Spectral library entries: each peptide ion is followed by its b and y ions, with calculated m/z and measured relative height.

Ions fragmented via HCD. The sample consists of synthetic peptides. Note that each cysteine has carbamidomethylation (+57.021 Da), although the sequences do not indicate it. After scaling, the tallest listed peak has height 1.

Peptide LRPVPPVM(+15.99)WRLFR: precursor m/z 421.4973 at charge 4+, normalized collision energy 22
  (175.119,0.01) "y(1)"
  (233.660,0.02) "b(4)^2+"
  (270.192,0.02) "b(2)"
  (282.187,0.13) "b(5)^2+"
  (367.245,0.02) "b(3)"
  (374.208,0.02) "y(8)^3+"
  (406.559,0.21) "y(9)^3+"
  (462.747,0.04) "y(6)^2+"
  (466.314,0.53) "b(4)"
  (512.281,0.07) "y(7)^2+"
  (560.808,1.00) "y(8)^2+"
  (609.334,0.17) "y(9)^2+"

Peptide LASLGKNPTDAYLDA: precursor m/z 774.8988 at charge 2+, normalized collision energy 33
  (185.128,1.00) "b(2)"
  (205.082,0.64) "y(2)"
  (272.160,0.64) "b(3)"
  (318.166,0.38) "y(3)"
  (385.245,0.10) "b(4)"
  (442.266,0.14) "b(5)"
  (499.269,0.42) "b(10)^2+"
  (534.788,0.49) "b(11)^2+"
  (570.361,0.14) "b(6)"
  (616.320,0.17) "b(12)^2+"
  (684.404,0.26) "b(7)"
  (865.394,0.10) "y(8)"
  (997.531,0.19) "b(10)"
  (1068.568,0.98) "b(11)"
  (1164.553,0.17) "y(11)"
  (1231.632,0.48) "b(12)"
  (1364.669,0.06) "y(13)"

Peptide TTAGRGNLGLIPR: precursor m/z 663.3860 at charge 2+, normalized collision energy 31
  (175.119,0.26) "y(1)"
  (203.103,0.11) "b(2)"
  (272.172,1.00) "y(2)"
  (385.256,0.13) "y(3)"
  (414.720,0.04) "b(9)^2+"
  (471.262,0.06) "b(10)^2+"
  (487.262,0.20) "b(5)"
  (498.340,0.03) "y(4)"
  (526.820,0.04) "y(10)^2+"
  (555.361,0.16) "y(5)"
  (562.338,0.10) "y(11)^2+"
  (612.862,0.07) "y(12)^2+"
  (658.327,0.04) "b(7)"
  (668.445,0.12) "y(6)"
  (771.411,0.03) "b(8)"
  (782.488,0.05) "y(7)"
  (828.432,0.12) "b(9)"
  (839.510,0.35) "y(8)"
  (941.516,0.38) "b(10)"
  (1054.600,0.63) "b(11)"
  (1151.653,0.09) "b(12)"

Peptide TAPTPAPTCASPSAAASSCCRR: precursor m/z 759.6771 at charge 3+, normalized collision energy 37
  (173.092,0.06) "b(2)"
  (175.119,0.09) "y(1)"
  (270.145,0.07) "b(3)"
  (563.248,0.02) "y(10)^2+"
  (611.774,0.23) "y(11)^2+"
  (655.290,0.24) "y(12)^2+"
  (690.809,0.30) "y(13)^2+"
  (770.824,0.41) "y(14)^2+"
  (821.348,0.37) "y(15)^2+"
  (869.875,1.00) "y(16)^2+"
  (896.383,0.03) "y(7)"
  (905.393,0.22) "y(17)^2+"
  (953.919,0.66) "y(18)^2+"
  (1004.443,0.07) "y(19)^2+"
  (1052.970,0.09) "y(20)^2+"
  (1222.542,0.02) "y(11)"

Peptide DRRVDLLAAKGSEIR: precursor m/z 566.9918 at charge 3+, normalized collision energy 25
  (175.119,0.13) "y(1)"
  (288.203,0.83) "y(2)"
  (321.670,1.00) "b(5)^2+"
  (378.212,0.09) "b(6)^2+"
  (434.754,0.09) "b(7)^2+"
  (470.272,0.09) "b(8)^2+"
  (505.791,0.09) "b(9)^2+"
  (529.322,0.26) "y(10)^2+"
  (569.838,0.30) "b(10)^2+"
  (706.386,0.87) "b(13)^2+"
  (760.431,0.04) "y(7)"
  (762.928,0.09) "b(14)^2+"
  (831.468,0.04) "y(8)"
  (1057.636,0.22) "y(10)"

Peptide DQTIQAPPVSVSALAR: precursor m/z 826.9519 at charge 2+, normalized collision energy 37
  (175.119,0.10) "y(1)"
  (244.093,0.41) "b(2)"
  (246.156,0.03) "y(2)"
  (345.140,0.26) "b(3)"
  (359.240,0.02) "y(3)"
  (430.277,0.02) "y(4)"
  (450.269,0.03) "y(9)^2+"
  (458.225,0.02) "b(4)"
  (498.795,0.15) "y(10)^2+"
  (517.309,0.05) "y(5)"
  (616.378,0.02) "y(6)"
  (657.320,0.03) "b(6)"
  (703.410,0.10) "y(7)"
  (802.478,0.02) "y(8)"
  (899.531,0.11) "y(9)"
  (996.584,1.00) "y(10)"
  (1067.621,0.29) "y(11)"
  (1195.679,0.24) "y(12)"
  (1308.763,0.03) "y(13)"

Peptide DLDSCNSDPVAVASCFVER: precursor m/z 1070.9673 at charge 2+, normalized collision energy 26
  (175.119,0.10) "y(1)"
  (229.118,0.02) "b(2)"
  (304.162,0.09) "y(2)"
  (344.145,0.03) "b(3)"
  (403.230,0.06) "y(3)"
  (431.177,0.05) "b(4)"
  (550.298,0.06) "y(4)"
  (591.208,0.02) "b(5)"
  (705.251,0.06) "b(6)"
  (710.329,0.10) "y(5)"
  (792.283,0.14) "b(7)"
  (797.361,0.37) "y(6)"
  (855.882,0.02) "y(15)^2+"
  (868.398,1.00) "y(7)"
  (899.398,0.05) "y(16)^2+"
  (907.310,0.35) "b(8)"
  (956.912,0.03) "y(17)^2+"
  (967.467,0.40) "y(8)"
  (1038.504,0.67) "y(9)"
  (1103.431,0.14) "b(10)"
  (1174.468,0.13) "b(11)"
  (1234.625,0.85) "y(11)"
  (1273.536,0.17) "b(12)"
  (1344.574,0.03) "b(13)"
  (1349.652,0.20) "y(12)"
  (1436.684,0.11) "y(13)"
  (1550.727,0.09) "y(14)"

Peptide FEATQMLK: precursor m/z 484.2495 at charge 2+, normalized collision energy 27
  (147.113,0.05) "y(1)"
  (260.197,0.04) "y(2)"
  (277.118,0.38) "b(2)"
  (348.155,0.04) "b(3)"
  (391.237,0.06) "y(3)"
  (519.296,0.04) "y(4)"
  (620.344,0.15) "y(5)"
  (691.381,1.00) "y(6)"
  (820.423,0.30) "y(7)"

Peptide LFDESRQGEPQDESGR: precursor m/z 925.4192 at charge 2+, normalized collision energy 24
  (175.119,0.04) "y(1)"
  (319.172,0.21) "y(3)"
  (448.215,0.83) "y(4)"
  (563.242,0.04) "y(5)"
  (673.308,0.62) "y(12)^2+"
  (737.829,1.00) "y(13)^2+"
  (748.362,0.04) "b(6)"
  (788.353,0.51) "y(7)"
  (795.343,0.20) "y(14)^2+"
  (876.421,0.06) "b(7)"
  (974.417,0.09) "y(9)"
  (1062.485,0.38) "b(9)"
  (1102.476,0.06) "y(10)"
  (1402.623,0.56) "b(12)"
  (1531.666,0.13) "b(13)"
  (1675.719,0.05) "b(15)"

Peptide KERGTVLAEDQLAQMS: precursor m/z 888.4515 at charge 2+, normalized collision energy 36
  (106.050,0.20) "y(1)"
  (237.090,0.32) "y(2)"
  (258.145,0.03) "b(2)"
  (365.149,0.15) "y(3)"
  (414.246,0.11) "b(3)"
  (436.186,0.04) "y(4)"
  (471.267,0.02) "b(4)"
  (492.777,0.20) "b(9)^2+"
  (549.270,0.02) "y(5)"
  (550.291,0.61) "b(10)^2+"
  (572.315,0.07) "b(5)"
  (614.320,1.00) "b(11)^2+"
  (670.862,0.47) "b(12)^2+"
  (671.383,0.44) "b(6)"
  (706.381,0.34) "b(13)^2+"
  (770.410,0.24) "b(14)^2+"
  (784.468,0.37) "b(7)"
  (835.930,0.08) "b(15)^2+"
  (855.505,0.32) "b(8)"
  (984.547,0.23) "b(9)"
  (1099.574,0.53) "b(10)"
  (1227.633,0.23) "b(11)"
  (1340.717,0.12) "b(12)"
  (1411.754,0.14) "b(13)"

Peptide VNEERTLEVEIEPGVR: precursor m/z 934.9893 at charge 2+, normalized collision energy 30
  (175.119,0.18) "y(1)"
  (214.119,0.03) "b(2)"
  (274.187,0.01) "y(2)"
  (343.161,0.03) "b(3)"
  (428.262,1.00) "y(4)"
  (472.204,0.02) "b(4)"
  (557.304,0.06) "y(5)"
  (600.299,0.04) "b(10)^2+"
  (628.305,0.06) "b(5)"
  (670.388,0.17) "y(6)"
  (699.391,0.19) "y(12)^2+"
  (729.353,0.01) "b(6)"
  (763.912,0.51) "y(13)^2+"
  (799.431,0.09) "y(7)"
  (828.434,0.04) "y(14)^2+"
  (842.437,0.01) "b(7)"
  (885.455,0.02) "y(15)^2+"
  (898.499,0.19) "y(8)"
  (971.479,0.12) "b(8)"
  (1027.542,0.09) "y(9)"
  (1070.548,0.04) "b(9)"
  (1140.626,0.06) "y(10)"
  (1199.590,0.15) "b(10)"
  (1241.674,0.09) "y(11)"
  (1312.674,0.05) "b(11)"
  (1397.775,0.01) "y(12)"
  (1441.717,0.47) "b(12)"
  (1595.791,0.02) "b(14)"
  (1694.859,0.05) "b(15)"

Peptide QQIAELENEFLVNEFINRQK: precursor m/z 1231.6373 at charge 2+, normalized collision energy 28
  (257.124,0.45) "b(2)"
  (275.171,0.03) "y(2)"
  (370.208,0.27) "b(3)"
  (431.272,0.18) "y(3)"
  (441.246,0.20) "b(4)"
  (545.315,0.54) "y(4)"
  (570.288,0.32) "b(5)"
  (658.399,0.31) "y(5)"
  (683.372,0.28) "b(6)"
  (805.468,0.45) "y(6)"
  (812.415,0.21) "b(7)"
  (825.934,0.07) "y(13)^2+"
  (890.455,0.04) "y(14)^2+"
  (926.458,0.05) "b(8)"
  (934.510,0.23) "y(7)"
  (946.997,0.18) "y(15)^2+"
  (1011.518,0.11) "y(16)^2+"
  (1047.037,0.32) "y(17)^2+"
  (1048.553,1.00) "y(8)"
  (1055.500,0.15) "b(9)"
  (1103.579,0.42) "y(18)^2+"
  (1147.622,0.60) "y(9)"
  (1158.585,0.16) "b(19)^2+"
  (1202.569,0.19) "b(10)"
  (1260.706,0.39) "y(10)"
  (1315.653,0.10) "b(11)"
  (1407.774,0.35) "y(11)"
  (1414.721,0.06) "b(12)"

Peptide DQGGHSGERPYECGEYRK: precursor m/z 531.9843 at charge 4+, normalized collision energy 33
  (147.113,0.02) "y(1)"
  (233.642,0.04) "y(3)^2+"
  (244.093,0.18) "b(2)"
  (301.114,0.02) "b(3)"
  (303.214,0.02) "y(2)"
  (326.674,0.04) "y(5)^2+"
  (341.153,0.02) "b(10)^3+"
  (406.690,0.09) "y(6)^2+"
  (462.700,0.01) "b(9)^2+"
  (466.277,0.22) "y(3)"
  (471.211,0.05) "y(7)^2+"
  (515.237,0.03) "y(12)^3+"
  (544.247,0.10) "y(13)^3+"
  (589.934,0.26) "y(14)^3+"
  (592.758,0.03) "b(11)^2+"
  (595.320,0.07) "y(4)"
  (601.269,0.04) "y(9)^2+"
  (608.941,0.10) "y(15)^3+"
  (627.948,1.00) "y(16)^3+"
  (652.341,0.17) "y(5)"
  (657.279,0.05) "b(12)^2+"
  (679.320,0.04) "y(10)^2+"
  (743.841,0.03) "y(11)^2+"
  (765.805,0.02) "b(14)^2+"
  (772.352,0.21) "y(12)^2+"
  (812.372,0.08) "y(6)"
  (815.868,0.50) "y(13)^2+"
  (941.415,0.02) "y(7)"
  (1201.531,0.01) "y(9)"